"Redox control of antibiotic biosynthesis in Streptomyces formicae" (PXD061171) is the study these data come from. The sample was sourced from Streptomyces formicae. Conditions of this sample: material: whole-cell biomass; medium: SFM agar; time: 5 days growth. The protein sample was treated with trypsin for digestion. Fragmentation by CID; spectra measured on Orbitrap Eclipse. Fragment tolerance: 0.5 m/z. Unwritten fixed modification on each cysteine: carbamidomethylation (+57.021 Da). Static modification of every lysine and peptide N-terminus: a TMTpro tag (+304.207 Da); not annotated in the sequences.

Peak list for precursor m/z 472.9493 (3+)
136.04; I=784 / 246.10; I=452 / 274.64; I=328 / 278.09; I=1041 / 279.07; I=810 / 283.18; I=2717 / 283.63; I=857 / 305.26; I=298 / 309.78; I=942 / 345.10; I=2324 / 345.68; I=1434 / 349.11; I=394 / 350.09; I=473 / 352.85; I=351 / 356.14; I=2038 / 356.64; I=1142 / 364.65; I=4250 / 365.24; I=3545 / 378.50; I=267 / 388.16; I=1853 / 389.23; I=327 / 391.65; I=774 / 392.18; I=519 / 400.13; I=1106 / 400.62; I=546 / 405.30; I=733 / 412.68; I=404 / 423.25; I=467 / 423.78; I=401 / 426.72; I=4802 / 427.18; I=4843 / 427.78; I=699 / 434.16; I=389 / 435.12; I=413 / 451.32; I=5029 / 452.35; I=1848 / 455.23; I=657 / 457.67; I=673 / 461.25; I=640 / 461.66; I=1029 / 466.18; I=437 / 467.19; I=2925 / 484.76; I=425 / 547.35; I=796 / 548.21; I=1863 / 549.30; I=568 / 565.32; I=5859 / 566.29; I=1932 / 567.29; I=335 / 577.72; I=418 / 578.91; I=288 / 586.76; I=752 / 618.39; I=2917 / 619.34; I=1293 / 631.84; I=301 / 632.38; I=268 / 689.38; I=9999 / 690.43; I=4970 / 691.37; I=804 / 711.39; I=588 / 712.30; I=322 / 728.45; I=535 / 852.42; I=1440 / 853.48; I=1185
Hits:
1) EIAAYNK [confident, 99%]
PTMs: only the fixed ones; Molecular formula: C52[13C]14H107N11[15N]4O18; Calculated monoisotopic mass: 1415.8270 Da; Mass error: -0.6 ppm; Bonds covered: 5 of 6; Neutral mass: 1415.826 Da; Residues the ladder does not order: I2-A3
Assignments:
| m/z | ion |
|---|---|
| 136.04 | immonium Y |
| 283.18 | y2²⁺ |
| 309.78 | b3²⁺ |
| 345.10 | b4²⁺ |
| 364.65 | y3²⁺ |
| 400.13 | y4²⁺ |
| 427.18 | b5²⁺ |
| 434.16 | b1 |
| 451.32 | y1 |
| 452.35 | y1+i |
| 467.19 | precursor-H2O³⁺ |
| 548.21 | y2-NH3 |
| 549.30 | y2-NH3+i |
| 565.32 | y2 |
| 566.29 | y2+i |
| 618.39 | b3 |
| 619.34 | b3+i |
| 689.38 | b4 |
| 690.43 | b4+i |
| 711.39 | y3-NH3 |
| 712.30 | y3-NH3+i |
| 728.45 | y3 |
| 852.42 | b5 |